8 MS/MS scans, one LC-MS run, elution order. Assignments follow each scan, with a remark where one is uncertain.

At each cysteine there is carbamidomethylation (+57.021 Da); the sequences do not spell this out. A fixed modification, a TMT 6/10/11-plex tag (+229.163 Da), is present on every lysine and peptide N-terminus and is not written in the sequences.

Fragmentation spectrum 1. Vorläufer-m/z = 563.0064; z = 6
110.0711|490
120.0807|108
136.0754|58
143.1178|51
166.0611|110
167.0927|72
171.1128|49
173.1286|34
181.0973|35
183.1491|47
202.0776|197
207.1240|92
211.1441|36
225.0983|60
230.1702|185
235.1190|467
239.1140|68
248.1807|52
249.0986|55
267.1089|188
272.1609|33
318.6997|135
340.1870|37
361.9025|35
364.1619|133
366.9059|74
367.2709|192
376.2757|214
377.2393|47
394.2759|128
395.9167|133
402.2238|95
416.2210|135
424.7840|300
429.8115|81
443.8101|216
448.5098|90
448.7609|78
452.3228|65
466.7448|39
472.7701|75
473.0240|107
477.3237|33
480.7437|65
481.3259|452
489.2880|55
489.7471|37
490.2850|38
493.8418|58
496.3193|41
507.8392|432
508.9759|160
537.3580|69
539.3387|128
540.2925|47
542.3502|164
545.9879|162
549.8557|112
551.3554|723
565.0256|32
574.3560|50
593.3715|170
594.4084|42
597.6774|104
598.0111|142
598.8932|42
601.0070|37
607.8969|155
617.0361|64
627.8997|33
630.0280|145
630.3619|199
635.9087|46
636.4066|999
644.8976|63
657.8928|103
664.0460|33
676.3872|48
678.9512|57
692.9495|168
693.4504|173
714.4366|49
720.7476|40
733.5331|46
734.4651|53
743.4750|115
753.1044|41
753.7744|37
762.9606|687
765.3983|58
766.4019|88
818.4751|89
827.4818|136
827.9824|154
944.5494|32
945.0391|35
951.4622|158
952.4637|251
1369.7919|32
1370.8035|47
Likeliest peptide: KISVQSIGLTPHEPLESHIDKK (0.98)
Formula: C141[13C]16H262N34[15N]4O42 | Precursor error: -0.1 ppm | Bond coverage: 19 of 21
Assigned peaks: y1 (376.2757), y2 (733.5331), y2^2+ (367.2709), y3^2+ (424.7840), y4^2+ (481.3259), y5^2+ (549.8557), y5^3+ (366.9059), y6^2+ (593.3715), y6^3+ (395.9167), y7^2+ (657.8928), y8^2+ (714.4366), y9^2+ (762.9606), y9^3+ (508.9759), y10^2+ (827.4818), y11^3+ (597.6774), y12^3+ (630.0280), b3^2+ (394.2759), b4^2+ (443.8101), b5^2+ (507.8392), b6^2+ (551.3554), b7^2+ (607.8969), b8^2+ (636.4066), b9^2+ (692.9495), b10^2+ (743.4750), b13^3+ (617.0361), y10-18^2+ (818.4751), b6-18^2+ (542.3502), b7-18^2+ (598.8932), b8-17^2+ (627.8997), b10-18^2+ (734.4651), int IG-28 (143.1178), int IG (171.1128), int PL-28 (183.1491), int PH-28 (207.1240), int PL (211.1441), int SH (225.0983), int PH (235.1190), int HE-28 (239.1140), int HE-18 (249.0986), int HE (267.1089), int GLT (272.1609), int EPL (340.1870), int PHE (364.1619), Imm-H (110.0711), cleaved tag (230.1702), y11^3+ iso1 (598.0111), y12^3+ iso1 (630.3619), b9^2+ iso1 (693.4504), y10^2+ iso1 (827.9824)

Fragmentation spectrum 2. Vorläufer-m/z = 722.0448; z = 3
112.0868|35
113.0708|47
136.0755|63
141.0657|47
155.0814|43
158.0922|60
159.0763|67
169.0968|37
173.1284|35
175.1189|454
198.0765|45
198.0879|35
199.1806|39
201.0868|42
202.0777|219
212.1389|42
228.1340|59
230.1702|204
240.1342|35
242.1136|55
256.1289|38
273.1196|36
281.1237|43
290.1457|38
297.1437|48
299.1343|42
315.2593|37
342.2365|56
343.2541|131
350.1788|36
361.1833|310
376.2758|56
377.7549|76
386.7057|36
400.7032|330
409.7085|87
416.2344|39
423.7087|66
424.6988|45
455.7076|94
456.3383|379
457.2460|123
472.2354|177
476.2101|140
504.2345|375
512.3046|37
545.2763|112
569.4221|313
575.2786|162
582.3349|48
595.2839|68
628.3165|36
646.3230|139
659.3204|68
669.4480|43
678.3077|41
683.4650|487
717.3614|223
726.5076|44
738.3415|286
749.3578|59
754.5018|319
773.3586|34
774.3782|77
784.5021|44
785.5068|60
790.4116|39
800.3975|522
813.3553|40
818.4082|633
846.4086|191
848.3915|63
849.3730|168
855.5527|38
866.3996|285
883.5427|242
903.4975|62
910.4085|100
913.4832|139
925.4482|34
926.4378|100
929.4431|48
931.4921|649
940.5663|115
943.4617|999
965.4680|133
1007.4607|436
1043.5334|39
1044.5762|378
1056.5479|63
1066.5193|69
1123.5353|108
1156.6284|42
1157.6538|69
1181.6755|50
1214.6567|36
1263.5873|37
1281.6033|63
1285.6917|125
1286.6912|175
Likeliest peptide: EGETATLLIPPAM(+15.99)AYGER (0.99)
Formula: C92[13C]4H155N22[15N]O31S | Precursor error: +1.9 ppm | Bond coverage: 13 of 17
Assigned peaks: y1 (175.1189), y3 (361.1833), y5 (595.2839), y7 (813.3553), y8 (910.4085), y8^2+ (455.7076), y9 (1007.4607), y9^2+ (504.2345), b2 (416.2344), b3 (545.2763), b4 (646.3230), b5 (717.3614), b6 (818.4082), b7 (931.4921), b8 (1044.5762), b9 (1157.6538), y1-17 (158.0922), y7-64 (749.3578), y8-64 (846.4086), y8-64^2+ (423.7087), y9-64 (943.4617), y9-64^2+ (472.2354), y10-64 (1056.5479), b4-18 (628.3165), b6-18 (800.3975), b7-18 (913.4832), a6 (790.4116), a7 (903.4975), Imm-R-17 (112.0868), Imm-Y (136.0755), cleaved tag (230.1702)

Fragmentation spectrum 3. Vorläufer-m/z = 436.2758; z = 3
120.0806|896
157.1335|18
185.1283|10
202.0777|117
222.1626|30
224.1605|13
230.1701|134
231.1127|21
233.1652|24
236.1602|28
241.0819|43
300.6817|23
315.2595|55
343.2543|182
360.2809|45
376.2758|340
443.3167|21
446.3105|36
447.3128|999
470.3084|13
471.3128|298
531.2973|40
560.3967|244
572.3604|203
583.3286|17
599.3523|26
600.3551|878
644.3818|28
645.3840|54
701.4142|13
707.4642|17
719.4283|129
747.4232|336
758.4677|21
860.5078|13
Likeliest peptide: IQEFIAK (0.99)
Formula: C56[13C]8H105N11[15N]2O15 | Precursor error: -0.5 ppm | Bond coverage: 6 of 6
Assigned peaks: y1 (376.2758), y2 (447.3128), y2^2+ (224.1605), y3 (560.3967), y4 (707.4642), b1 (343.2543), b2 (471.3128), b3 (600.3551), b4 (747.4232), b5 (860.5078), b3-17 (583.3286), a1 (315.2595), a2 (443.3167), a3 (572.3604), a4 (719.4283), int IA-28 (157.1335), int IA (185.1283), Imm-F (120.0806), cleaved tag (230.1701)

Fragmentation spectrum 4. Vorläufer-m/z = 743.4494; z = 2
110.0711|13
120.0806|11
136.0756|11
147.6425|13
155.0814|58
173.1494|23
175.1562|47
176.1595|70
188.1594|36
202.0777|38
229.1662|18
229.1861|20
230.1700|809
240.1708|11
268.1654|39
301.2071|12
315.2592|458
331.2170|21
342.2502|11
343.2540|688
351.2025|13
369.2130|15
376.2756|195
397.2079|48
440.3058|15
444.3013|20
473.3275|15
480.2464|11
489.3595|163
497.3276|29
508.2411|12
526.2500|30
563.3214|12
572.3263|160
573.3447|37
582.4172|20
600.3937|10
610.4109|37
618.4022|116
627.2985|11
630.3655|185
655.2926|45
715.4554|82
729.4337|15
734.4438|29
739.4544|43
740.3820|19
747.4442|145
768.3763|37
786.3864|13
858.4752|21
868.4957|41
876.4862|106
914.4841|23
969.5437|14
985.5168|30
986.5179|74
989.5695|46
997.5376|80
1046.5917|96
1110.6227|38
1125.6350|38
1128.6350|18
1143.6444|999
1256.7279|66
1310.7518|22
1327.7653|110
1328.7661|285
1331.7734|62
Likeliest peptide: IPGLEEELK (0.50) / LPGLEEELK (0.50)
The sequence fits with Ile and with Leu.
Assigned peaks for the leading candidate: y1 (376.2756), y2 (489.3595), y3 (618.4022), y4 (747.4442), y5 (876.4862), y6 (989.5695), y7 (1046.5917), y8 (1143.6444), y8^2+ (572.3263), b1 (343.2540), b2 (440.3058), b3 (497.3276), b4 (610.4109), b5 (739.4544), b6 (868.4957), b7 (997.5376), b8 (1110.6227), y3-18 (600.3937), y4-18 (729.4337), y5-18 (858.4752), y8-18 (1125.6350), y8-18^2+ (563.3214), a1 (315.2592), a4 (582.4172), a7 (969.5437), precursor-18^2+ (734.4438), int PG (155.0814), int PGL (268.1654), int PGLE (397.2079), int PGLEE (526.2500), int PGLEEE (655.2926), cleaved tag (230.1700)

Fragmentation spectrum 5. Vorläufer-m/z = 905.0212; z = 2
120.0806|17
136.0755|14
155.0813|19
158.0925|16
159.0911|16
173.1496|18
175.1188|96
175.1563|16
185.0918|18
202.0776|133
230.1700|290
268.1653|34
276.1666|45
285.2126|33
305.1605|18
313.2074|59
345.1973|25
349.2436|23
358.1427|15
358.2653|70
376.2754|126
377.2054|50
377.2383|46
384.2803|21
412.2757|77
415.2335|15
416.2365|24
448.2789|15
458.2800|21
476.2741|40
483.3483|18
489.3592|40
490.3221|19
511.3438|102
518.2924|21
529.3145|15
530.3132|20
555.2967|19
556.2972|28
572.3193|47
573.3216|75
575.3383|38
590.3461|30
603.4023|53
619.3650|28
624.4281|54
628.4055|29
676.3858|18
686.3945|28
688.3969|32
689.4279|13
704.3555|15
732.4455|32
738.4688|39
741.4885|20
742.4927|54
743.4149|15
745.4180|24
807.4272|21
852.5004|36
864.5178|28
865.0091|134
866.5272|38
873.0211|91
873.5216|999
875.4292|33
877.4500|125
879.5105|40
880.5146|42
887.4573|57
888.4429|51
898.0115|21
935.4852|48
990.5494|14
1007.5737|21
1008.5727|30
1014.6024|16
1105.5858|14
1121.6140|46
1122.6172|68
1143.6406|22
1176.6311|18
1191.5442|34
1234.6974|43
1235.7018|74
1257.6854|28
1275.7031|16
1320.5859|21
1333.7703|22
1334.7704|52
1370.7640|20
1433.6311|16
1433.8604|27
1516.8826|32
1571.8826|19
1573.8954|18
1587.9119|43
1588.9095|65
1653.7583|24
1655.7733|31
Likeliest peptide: M(+15.99)VVLNQFENLK (0.90)
Formula: C76[13C]8H139N17[15N]2O22S | Precursor error: +0.4 ppm | Bond coverage: 10 of 10
Assigned peaks: y1 (376.2754), y2 (489.3592), y3 (603.4023), y4 (732.4455), y5 (879.5105), y6 (1007.5737), y7 (1121.6140), y8 (1234.6974), y9 (1333.7703), b1 (377.2054), b2 (476.2741), b3 (575.3383), y1-18 (358.2653), y6-17 (990.5494), b2-64 (412.2757), b3-64 (511.3438), b4-64 (624.4281), b5-64 (738.4688), b6-64 (866.5272), a2 (448.2789), precursor-64^2+ (873.0211), Imm-F (120.0806), cleaved tag (230.1700), y5 iso1 (880.5146)

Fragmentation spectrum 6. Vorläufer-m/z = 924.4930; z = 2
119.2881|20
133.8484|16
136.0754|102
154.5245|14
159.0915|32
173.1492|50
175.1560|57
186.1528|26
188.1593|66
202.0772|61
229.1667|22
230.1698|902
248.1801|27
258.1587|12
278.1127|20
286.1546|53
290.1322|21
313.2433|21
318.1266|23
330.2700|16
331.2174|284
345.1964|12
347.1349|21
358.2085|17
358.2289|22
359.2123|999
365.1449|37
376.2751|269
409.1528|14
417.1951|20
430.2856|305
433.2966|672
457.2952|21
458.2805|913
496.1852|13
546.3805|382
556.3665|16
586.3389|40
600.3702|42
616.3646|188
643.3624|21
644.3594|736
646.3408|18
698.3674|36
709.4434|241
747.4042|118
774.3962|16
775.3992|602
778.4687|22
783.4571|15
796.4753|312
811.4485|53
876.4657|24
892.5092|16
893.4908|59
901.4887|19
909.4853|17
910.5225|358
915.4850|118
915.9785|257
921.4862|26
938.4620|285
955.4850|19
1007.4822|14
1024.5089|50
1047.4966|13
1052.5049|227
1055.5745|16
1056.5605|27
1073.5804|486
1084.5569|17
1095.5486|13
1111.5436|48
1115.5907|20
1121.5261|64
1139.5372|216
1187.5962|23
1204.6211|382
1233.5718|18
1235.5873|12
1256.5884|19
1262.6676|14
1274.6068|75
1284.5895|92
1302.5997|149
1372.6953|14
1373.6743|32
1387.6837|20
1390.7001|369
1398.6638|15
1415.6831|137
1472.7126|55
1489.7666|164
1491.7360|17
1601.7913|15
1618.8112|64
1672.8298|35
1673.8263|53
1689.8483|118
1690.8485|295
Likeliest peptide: EVWMYNSYLGK (0.99)
Formula: C81[13C]8H132N16[15N]2O22S | Precursor error: +1.1 ppm | Bond coverage: 10 of 10
Assigned peaks: y1 (376.2751), y2 (433.2966), y3 (546.3805), y4 (709.4434), y5 (796.4753), y6 (910.5225), y7 (1073.5804), y8 (1204.6211), y9 (1390.7001), y10 (1489.7666), b1 (359.2123), b2 (458.2805), b3 (644.3594), b4 (775.3992), b5 (938.4620), b6 (1052.5049), b7 (1139.5372), b8 (1302.5997), b9 (1415.6831), b10 (1472.7126), y5-18 (778.4687), y6-18 (892.5092), y6-17 (893.4908), y7-18 (1055.5745), y7-17 (1056.5605), y8-17 (1187.5962), y9-18 (1372.6953), y9-17 (1373.6743), b7-18 (1121.5261), b8-18 (1284.5895), b9-17 (1398.6638), a1 (331.2174), a2 (430.2856), a3 (616.3646), a4 (747.4042), a6 (1024.5089), a7 (1111.5436), a8 (1274.6068), a9 (1387.6837), precursor-18^2+ (915.4850), precursor-17^2+ (915.9785), int VW-28 (258.1587), int YN (278.1127), int VW (286.1546), int WM-28 (290.1322), int WM (318.1266), int YNS-18 (347.1349), int YNS (365.1449), int MYN (409.1528), int VWM (417.1951), int MYNS (496.1852), Imm-Y (136.0754), Imm-W (159.0915), cleaved tag (230.1698)

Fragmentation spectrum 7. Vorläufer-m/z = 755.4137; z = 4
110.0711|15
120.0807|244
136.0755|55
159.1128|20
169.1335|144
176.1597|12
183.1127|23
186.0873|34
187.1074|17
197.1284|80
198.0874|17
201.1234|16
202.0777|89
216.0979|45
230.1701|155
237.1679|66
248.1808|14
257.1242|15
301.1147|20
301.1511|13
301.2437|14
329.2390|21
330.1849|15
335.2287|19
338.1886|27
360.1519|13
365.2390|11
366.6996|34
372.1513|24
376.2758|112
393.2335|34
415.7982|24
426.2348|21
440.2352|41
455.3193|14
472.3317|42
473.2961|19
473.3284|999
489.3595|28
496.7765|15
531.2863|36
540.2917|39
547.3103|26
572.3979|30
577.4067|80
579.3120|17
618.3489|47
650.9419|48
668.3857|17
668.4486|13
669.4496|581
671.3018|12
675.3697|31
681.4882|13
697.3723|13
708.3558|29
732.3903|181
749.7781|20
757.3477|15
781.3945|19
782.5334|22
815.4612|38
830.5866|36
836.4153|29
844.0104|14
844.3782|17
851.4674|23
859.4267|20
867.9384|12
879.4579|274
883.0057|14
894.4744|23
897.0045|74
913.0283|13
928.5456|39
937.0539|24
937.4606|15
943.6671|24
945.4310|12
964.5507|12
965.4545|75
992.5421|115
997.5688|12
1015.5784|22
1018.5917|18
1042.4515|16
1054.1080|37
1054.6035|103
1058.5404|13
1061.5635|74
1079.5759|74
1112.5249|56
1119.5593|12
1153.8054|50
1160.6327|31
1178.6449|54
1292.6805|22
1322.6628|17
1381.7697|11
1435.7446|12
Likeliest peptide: VM(+15.99)AAGGFISVNTSGNTLDANAIPVPK (0.99)
Formula: C127[13C]8H222N32[15N]2O41S | Precursor error: -0.2 ppm | Bond coverage: 15 of 25
Assigned peaks: y1 (376.2758), y2 (473.3284), y2^2+ (237.1679), y3 (572.3979), y4 (669.4496), y4^2+ (335.2287), y5 (782.5334), b1 (329.2390), b3 (547.3103), b4 (618.3489), b5 (675.3697), b6 (732.3903), b7 (879.4579), b8 (992.5421), b9 (1079.5759), b10 (1178.6449), b11 (1292.6805), y2-18 (455.3193), b7-64 (815.4612), b8-64 (928.5456), b9-64 (1015.5784), b9-18 (1061.5635), b10-18 (1160.6327), a1 (301.2437), a7 (851.4674), a8 (964.5507), int SV-28 (159.1128), int PV-28 (169.1335), int IS-18 (183.1127), int AN (186.0873), int SV (187.1074), int PV (197.1284), int NT-18 (198.0874), int IS (201.1234), int NT (216.0979), int ANA (257.1242), int DAN (301.1147), int SVN (301.1511), int NTSG (360.1519), int DANA (372.1513), Imm-F (120.0807), cleaved tag (230.1701)

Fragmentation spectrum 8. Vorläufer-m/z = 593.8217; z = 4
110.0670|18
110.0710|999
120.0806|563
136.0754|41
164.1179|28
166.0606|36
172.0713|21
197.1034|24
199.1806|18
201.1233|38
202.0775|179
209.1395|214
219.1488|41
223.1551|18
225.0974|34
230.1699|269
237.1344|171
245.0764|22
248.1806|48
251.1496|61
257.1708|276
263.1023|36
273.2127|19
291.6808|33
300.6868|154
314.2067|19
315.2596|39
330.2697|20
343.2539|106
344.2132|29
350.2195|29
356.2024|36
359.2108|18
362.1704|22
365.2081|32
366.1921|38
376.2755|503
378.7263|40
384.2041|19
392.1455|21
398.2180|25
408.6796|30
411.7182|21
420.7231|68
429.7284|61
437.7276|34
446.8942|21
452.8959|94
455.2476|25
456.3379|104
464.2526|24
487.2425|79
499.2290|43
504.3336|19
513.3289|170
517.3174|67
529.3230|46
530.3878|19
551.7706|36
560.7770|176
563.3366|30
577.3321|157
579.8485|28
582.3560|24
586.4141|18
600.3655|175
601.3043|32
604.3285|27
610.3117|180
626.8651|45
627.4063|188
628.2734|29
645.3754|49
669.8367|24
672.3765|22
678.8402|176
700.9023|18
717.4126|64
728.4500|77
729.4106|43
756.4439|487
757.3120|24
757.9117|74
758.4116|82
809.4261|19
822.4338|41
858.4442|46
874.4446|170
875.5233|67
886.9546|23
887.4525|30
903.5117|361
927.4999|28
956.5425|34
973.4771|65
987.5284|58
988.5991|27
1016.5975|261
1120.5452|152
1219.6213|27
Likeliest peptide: IIGNEFIHVFDEESHK (0.99)
Formula: C103[13C]8H168N24[15N]2O31 | Precursor error: -0.0 ppm | Bond coverage: 14 of 15
Assigned peaks: y1 (376.2755), y2 (513.3289), y2^2+ (257.1708), y3 (600.3655), y3^2+ (300.6868), y4 (729.4106), y4^2+ (365.2081), y5 (858.4442), y5^2+ (429.7284), y6 (973.4771), y6^2+ (487.2425), y7 (1120.5452), y7^2+ (560.7770), y8 (1219.6213), y8^2+ (610.3117), y9^2+ (678.8402), y9^3+ (452.8959), b1 (343.2539), b2 (456.3379), b4 (627.4063), b5 (756.4439), b6 (903.5117), b7 (1016.5975), b8^2+ (577.3321), b9^2+ (626.8651), b11^2+ (757.9117), b12^2+ (822.4338), b13^2+ (886.9546), y3-18 (582.3560), y3-18^2+ (291.6808), y4-18^2+ (356.2024), y5-18^2+ (420.7231), y7-18^2+ (551.7706), y8-18^2+ (601.3043), y9-18^2+ (669.8367), a1 (315.2596), a5 (728.4500), a6 (875.5233), a7 (988.5991), int GN (172.0713), int SH-28 (197.1034), int HV-28 (209.1395), int IH-28 (223.1551), int SH (225.0974), int HV (237.1344), int DE (245.0764), int IH (251.1496), int FD (263.1023), int IHV (350.2195), int VFD (362.1704), int HVF (384.2041), int FDE (392.1455), int FIH (398.2180), int HVFD (499.2290), Imm-H (110.0710), Imm-F (120.0806), cleaved tag (230.1699), b11^2+ iso1 (758.4116), b13^2+ iso1 (887.4525)

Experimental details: The material is from Chryseobacterium sp. P567. The proteins underwent trypsin digestion. Measured on Orbitrap Exploris 480 (HCD).